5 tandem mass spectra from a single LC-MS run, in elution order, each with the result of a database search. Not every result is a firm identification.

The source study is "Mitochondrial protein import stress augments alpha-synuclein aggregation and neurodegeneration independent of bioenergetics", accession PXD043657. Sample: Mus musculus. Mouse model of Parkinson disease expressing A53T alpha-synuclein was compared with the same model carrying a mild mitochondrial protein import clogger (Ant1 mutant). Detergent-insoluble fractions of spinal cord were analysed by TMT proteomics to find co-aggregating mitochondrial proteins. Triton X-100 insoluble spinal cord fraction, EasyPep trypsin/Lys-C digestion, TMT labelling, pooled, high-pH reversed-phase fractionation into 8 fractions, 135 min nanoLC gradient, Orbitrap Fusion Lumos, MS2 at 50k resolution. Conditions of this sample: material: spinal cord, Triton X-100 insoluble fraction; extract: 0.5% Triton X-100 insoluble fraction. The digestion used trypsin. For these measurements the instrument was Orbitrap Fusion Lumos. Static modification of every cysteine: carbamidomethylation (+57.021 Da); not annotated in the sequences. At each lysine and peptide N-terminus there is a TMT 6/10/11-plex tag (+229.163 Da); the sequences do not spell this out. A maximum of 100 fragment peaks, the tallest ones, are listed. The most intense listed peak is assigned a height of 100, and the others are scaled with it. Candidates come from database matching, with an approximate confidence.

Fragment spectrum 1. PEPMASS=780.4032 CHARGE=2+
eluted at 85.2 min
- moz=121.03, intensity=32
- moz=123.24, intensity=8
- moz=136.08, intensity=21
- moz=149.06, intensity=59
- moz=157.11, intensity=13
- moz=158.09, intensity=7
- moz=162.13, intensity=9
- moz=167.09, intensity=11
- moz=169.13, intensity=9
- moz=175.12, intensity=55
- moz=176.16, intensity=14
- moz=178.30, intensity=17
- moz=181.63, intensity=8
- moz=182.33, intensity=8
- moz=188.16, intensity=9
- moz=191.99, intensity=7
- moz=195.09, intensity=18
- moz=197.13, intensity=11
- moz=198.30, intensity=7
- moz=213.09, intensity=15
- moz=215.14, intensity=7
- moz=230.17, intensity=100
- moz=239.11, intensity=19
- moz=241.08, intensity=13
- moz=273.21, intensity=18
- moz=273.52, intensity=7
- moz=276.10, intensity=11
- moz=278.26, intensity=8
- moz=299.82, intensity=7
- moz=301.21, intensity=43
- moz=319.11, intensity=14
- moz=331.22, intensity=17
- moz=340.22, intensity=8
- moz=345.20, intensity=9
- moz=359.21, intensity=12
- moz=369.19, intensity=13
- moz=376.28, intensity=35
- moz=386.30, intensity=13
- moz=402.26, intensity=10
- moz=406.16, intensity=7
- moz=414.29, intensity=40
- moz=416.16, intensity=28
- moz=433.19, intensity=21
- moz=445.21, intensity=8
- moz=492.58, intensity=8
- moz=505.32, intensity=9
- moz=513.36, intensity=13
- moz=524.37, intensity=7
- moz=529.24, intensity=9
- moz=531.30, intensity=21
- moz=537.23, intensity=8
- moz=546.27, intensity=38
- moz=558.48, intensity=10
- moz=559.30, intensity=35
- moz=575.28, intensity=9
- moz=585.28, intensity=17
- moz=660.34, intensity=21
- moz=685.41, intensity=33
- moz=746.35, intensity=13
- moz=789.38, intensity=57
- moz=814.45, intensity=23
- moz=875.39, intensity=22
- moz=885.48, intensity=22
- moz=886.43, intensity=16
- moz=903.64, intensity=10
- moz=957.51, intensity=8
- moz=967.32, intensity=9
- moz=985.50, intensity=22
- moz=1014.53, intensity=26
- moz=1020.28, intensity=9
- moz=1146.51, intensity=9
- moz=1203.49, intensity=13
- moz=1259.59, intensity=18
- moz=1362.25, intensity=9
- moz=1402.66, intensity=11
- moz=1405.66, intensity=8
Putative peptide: not identified

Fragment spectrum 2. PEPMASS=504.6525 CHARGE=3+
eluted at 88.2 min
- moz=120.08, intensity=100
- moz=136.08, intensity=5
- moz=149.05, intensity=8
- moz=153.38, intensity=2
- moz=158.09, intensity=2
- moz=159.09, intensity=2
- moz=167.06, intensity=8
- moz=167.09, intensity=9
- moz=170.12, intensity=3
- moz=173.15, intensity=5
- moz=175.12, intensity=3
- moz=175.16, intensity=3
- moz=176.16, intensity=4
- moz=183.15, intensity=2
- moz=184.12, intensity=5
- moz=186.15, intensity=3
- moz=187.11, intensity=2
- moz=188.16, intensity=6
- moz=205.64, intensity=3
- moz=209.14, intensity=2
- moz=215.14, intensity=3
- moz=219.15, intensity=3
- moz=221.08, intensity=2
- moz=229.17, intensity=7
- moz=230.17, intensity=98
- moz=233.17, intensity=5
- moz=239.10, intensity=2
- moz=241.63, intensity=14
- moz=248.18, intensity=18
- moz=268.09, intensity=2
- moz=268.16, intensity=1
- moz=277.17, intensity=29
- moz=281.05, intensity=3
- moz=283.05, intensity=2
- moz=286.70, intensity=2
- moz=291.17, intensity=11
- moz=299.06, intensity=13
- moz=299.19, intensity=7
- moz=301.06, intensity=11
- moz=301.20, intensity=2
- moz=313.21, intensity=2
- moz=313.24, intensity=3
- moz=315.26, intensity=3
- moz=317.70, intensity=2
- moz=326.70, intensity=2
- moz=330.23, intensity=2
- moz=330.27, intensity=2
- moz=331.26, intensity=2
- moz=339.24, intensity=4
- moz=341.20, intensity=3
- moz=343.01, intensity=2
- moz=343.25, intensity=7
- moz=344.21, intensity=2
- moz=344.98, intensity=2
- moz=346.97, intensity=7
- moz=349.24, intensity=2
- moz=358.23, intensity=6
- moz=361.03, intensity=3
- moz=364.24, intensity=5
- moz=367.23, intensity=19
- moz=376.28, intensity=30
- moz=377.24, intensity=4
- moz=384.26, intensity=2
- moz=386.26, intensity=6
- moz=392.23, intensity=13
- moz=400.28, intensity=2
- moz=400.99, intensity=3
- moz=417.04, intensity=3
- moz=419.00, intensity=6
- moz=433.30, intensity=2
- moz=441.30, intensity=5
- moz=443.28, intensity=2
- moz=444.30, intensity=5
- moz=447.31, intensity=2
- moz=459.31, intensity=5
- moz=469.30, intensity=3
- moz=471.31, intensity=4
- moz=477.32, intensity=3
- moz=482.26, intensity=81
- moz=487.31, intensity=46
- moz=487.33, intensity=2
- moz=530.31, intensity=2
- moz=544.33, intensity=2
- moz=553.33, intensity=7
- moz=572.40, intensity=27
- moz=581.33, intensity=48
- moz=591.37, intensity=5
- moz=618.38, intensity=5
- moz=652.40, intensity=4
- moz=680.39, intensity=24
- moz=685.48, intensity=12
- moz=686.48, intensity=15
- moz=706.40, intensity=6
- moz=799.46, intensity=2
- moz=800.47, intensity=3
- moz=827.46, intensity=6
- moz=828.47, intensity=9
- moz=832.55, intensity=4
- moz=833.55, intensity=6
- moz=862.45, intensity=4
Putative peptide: HDVVFLIT[Dehydrated]K
Certainty: 90%
Mass error: +5.2 ppm
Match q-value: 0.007
Residues whose order the peaks leave open: none
Annotated peaks: immonium F (120.08) | b1++ (184.12) | intact tag (230.17) | b2++ (241.63) | y3++ (286.70) | b3++ (291.17) | a1 (339.24) | b1 (367.23) | y1 (376.28) | y2-H2O (441.30) | y2 (459.31) | b2 (482.26) | a3 (553.33) | y3 (572.40) | b3 (581.33) | a4 (652.40) | b4 (680.39) | y4 (685.48) | a5 (799.46) | b5 (827.46) | y5 (832.55)

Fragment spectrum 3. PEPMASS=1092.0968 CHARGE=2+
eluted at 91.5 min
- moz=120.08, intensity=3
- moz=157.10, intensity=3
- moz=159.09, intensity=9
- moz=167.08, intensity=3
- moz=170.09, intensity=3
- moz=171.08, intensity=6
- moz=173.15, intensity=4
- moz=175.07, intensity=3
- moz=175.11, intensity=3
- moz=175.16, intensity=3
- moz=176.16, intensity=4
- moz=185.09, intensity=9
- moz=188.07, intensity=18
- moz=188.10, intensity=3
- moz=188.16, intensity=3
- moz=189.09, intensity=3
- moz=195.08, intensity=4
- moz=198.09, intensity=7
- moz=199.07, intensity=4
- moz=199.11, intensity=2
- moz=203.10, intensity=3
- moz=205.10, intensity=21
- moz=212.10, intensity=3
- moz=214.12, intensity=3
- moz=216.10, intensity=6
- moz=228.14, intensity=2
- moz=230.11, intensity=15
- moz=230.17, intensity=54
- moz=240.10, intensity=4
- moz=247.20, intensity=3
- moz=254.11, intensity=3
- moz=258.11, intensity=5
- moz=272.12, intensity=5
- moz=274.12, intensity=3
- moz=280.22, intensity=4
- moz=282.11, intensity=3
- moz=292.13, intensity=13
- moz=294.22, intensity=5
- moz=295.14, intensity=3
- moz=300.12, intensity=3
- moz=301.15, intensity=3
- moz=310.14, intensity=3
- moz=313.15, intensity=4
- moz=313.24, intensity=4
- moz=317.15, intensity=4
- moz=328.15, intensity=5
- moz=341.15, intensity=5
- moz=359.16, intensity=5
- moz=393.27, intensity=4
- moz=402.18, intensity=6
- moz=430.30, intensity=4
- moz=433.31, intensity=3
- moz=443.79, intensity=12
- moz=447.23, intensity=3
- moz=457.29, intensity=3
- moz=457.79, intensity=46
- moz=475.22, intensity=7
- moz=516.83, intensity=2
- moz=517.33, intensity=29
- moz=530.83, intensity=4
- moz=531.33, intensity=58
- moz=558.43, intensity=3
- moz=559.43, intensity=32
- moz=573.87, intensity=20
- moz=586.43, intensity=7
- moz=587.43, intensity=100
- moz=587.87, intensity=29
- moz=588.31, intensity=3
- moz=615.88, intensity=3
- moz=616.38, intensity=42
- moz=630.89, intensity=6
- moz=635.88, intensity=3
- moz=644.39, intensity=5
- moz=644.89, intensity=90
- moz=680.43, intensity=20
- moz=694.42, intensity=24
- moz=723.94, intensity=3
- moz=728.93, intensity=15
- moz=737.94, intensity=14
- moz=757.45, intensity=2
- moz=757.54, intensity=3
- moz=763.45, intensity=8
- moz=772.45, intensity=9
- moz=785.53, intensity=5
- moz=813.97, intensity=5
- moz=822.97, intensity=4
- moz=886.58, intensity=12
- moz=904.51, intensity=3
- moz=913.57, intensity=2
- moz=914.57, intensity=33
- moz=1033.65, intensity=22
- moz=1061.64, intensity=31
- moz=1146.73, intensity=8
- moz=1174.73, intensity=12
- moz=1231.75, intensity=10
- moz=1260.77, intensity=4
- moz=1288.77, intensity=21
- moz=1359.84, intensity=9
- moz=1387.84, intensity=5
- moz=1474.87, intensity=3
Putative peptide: KPTEFIGGVSSTTQSW
Certainty: 99%
Mass error: +5.3 ppm
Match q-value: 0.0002
Species: Mus musculus
Specificity: one end was not made by the enzyme
Residues whose order the peaks leave open: P2-T3, S11-Q14
Annotated peaks: immonium F (120.08) | int(GV) (157.10) | immonium W (159.09) | int(ST-H2O) (171.08) | int(SS) (175.07) | int(TT-CO) (175.11) | int(TT-H2O) (185.09) | int(QS-CO) (188.10) | int(ST) (189.09) | int(QS-H2O) (198.09) | int(PT) (199.11) | int(TT) (203.10) | y1 (205.10) | int(TQ-H2O) (212.10) | int(GGV) (214.12) | int(QS) (216.10) | int(IGG) (228.14) | int(TQ) (230.11) | intact tag (230.17) | y2-H2O (274.12) | y2 (292.13) | int(GGVS) (301.15) | int(PTE-H2O) (310.14) | int(TQS) (317.15) | int(PTE) (328.15) | y3-H2O (402.18) | int(EFIG) (447.23) | int(PTEF) (475.22) | a1 (559.43) | b1 (587.43) | int(PTEFI) (588.31) | b8-H2O++ (635.88) | b8++ (644.89) | b9++ (694.42) | b10-H2O++ (728.93) | b10++ (737.94) | a3 (757.54) | b11-H2O++ (772.45) | b3 (785.53) | b12-H2O++ (822.97) | a4 (886.58) | b4 (914.57) | a5 (1033.65) | b5 (1061.64) | a6 (1146.73) | b6 (1174.73) | b7 (1231.75) | a8 (1260.77) | b8 (1288.77) | a9 (1359.84) | b9 (1387.84) | b10 (1474.87)

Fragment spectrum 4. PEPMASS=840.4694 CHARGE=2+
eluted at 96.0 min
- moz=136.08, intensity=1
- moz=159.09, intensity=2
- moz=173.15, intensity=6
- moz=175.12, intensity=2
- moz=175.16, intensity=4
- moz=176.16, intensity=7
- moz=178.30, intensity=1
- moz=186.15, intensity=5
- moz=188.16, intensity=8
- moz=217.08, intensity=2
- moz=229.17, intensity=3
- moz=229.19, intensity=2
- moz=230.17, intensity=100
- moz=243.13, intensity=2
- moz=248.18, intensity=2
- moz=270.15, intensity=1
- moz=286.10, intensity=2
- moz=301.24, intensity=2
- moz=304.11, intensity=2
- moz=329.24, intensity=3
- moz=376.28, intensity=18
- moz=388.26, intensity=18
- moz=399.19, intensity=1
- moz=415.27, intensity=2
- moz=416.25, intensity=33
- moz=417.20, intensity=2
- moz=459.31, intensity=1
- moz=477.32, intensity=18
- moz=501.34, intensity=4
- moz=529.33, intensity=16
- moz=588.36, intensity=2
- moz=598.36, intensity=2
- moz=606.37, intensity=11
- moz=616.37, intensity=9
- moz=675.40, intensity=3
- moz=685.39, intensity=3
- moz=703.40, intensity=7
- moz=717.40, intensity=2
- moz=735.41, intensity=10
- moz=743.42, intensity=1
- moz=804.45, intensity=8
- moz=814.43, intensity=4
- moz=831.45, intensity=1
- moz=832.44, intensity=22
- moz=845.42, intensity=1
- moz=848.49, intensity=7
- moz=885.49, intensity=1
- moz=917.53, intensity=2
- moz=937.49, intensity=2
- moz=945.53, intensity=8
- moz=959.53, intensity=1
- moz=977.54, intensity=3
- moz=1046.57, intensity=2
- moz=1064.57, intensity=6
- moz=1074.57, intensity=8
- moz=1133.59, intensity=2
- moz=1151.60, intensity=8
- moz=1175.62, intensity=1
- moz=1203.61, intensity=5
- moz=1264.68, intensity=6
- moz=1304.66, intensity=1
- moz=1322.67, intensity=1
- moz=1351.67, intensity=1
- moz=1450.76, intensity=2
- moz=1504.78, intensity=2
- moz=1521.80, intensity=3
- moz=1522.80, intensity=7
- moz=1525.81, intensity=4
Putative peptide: WLSSEIEETK
Certainty: 99%
Mass error: +3.5 ppm
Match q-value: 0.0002
Species: Mus musculus
Residues whose order the peaks leave open: none
Annotated peaks: immonium W (159.09) | int(SE) (217.08) | intact tag (230.17) | int(EI) (243.13) | int(SSE-H2O) (286.10) | int(SSE) (304.11) | y1 (376.28) | a1 (388.26) | b1 (416.25) | int(LSSE) (417.20) | y2-H2O (459.31) | y2 (477.32) | a2 (501.34) | b2 (529.33) | y3-H2O (588.36) | b3-H2O (598.36) | y3 (606.37) | b3 (616.37) | a4 (675.40) | b4-H2O (685.39) | b4 (703.40) | y4-H2O (717.40) | y4 (735.41) | a5 (804.45) | b5-H2O (814.43) | p-H2O++ (831.45) | b5 (832.44) | y5 (848.49) | a6 (917.53) | b6 (945.53) | y6-H2O (959.53) | y6 (977.54) | y7-H2O (1046.57) | y7 (1064.57) | b7 (1074.57) | y8-H2O (1133.59) | y8 (1151.60) | a8 (1175.62) | b8 (1203.61) | y9 (1264.68) | b9 (1304.66)

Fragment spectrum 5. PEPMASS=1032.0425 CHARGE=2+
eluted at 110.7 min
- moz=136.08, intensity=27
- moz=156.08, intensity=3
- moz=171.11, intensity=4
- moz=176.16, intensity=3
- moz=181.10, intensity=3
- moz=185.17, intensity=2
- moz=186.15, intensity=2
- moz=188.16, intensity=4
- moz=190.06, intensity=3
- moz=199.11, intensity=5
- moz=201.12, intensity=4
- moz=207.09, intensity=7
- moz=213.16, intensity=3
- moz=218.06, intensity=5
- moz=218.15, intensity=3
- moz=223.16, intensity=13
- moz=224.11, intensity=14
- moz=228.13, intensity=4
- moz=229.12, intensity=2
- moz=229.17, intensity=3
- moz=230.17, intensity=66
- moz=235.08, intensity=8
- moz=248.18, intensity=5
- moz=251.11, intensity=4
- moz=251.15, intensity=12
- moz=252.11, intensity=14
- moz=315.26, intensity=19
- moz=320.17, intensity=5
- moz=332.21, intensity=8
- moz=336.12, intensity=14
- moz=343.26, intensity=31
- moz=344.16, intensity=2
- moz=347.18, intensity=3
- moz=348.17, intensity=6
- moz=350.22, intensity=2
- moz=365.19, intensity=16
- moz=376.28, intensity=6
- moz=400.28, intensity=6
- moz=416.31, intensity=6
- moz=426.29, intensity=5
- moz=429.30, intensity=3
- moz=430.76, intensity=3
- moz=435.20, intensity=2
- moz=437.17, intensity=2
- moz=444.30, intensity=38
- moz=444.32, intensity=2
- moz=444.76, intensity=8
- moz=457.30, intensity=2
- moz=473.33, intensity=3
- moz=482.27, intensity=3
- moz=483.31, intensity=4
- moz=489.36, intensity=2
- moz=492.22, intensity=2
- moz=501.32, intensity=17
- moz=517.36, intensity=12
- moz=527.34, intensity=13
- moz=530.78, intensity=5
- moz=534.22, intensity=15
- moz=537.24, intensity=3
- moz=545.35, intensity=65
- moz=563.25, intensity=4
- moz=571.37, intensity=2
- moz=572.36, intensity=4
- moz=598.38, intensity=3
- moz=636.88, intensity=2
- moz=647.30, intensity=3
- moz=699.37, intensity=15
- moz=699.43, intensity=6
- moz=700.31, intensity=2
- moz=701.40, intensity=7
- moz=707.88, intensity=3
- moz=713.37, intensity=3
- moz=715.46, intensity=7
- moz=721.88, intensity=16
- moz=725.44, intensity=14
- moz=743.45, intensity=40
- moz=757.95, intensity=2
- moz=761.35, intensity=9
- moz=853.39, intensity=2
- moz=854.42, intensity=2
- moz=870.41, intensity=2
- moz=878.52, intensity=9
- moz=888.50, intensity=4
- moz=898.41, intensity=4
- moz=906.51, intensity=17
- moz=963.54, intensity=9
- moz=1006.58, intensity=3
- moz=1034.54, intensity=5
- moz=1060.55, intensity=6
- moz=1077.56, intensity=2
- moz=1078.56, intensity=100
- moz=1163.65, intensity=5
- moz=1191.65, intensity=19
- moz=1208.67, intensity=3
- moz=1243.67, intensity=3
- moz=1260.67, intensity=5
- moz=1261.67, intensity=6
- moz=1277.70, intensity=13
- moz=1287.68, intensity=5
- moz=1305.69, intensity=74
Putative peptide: LTTPTYGDLNHLVSATM
Certainty: 99%
Mass error: +4.7 ppm
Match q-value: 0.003
Specificity: one end was not made by the enzyme
Residues whose order the peaks leave open: P4-T5, L12-A15, T16-M17
Annotated peaks: immonium Y (136.08) | int(TP-CO) (171.11) | int(TP-H2O) (181.10) | int(LV-CO) (185.17) | int(TP) (199.11) | int(DL-CO) (201.12) | int(LV) (213.16) | int(HL-CO) (223.16) | int(NH-CO) (224.11) | int(LN) (228.13) | int(DL) (229.12) | intact tag (230.17) | y2 (251.11) | int(HL) (251.15) | int(NH) (252.11) | a1 (315.26) | int(YGD) (336.12) | b1 (343.26) | int(HLV) (350.22) | int(LNH) (365.19) | a2 (416.31) | b2-H2O (426.29) | int(TYGD) (437.17) | b2 (444.30) | a3 (517.36) | b3-H2O (527.34) | int(PTYGD) (534.22) | b3 (545.35) | int(PTYGDL) (647.30) | b11-NH3++ (713.37) | a5 (715.46) | b11++ (721.88) | b5-H2O (725.44) | b5 (743.45) | y8-H2O (854.42) | a6 (878.52) | b6-H2O (888.50) | b6 (906.51) | b7 (963.54) | b8-H2O (1060.55) | b8 (1078.56) | a9 (1163.65) | b9 (1191.65) | a10 (1277.70) | b10-H2O (1287.68) | b10 (1305.69)